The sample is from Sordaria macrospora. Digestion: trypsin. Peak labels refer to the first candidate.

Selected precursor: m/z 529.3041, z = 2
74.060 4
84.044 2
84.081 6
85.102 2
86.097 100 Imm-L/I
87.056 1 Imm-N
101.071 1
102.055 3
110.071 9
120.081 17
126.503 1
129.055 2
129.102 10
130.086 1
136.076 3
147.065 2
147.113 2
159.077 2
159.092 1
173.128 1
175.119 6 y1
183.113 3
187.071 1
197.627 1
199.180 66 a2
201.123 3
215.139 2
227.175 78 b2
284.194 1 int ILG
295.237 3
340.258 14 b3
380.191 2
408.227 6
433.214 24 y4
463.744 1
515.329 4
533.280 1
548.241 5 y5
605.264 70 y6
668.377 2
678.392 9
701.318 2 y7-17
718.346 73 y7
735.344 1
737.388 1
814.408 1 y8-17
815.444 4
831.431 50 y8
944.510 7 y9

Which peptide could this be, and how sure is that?
* ILILGDNGSR: 99%

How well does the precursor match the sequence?
theoretical_mz=529.3037; error=+0.8 ppm.

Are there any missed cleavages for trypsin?
Missed cleavages: none.

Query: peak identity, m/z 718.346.
m/z 718.346 is identified as y7, representing the last 7 residues (LGDNGSR), charge 1+.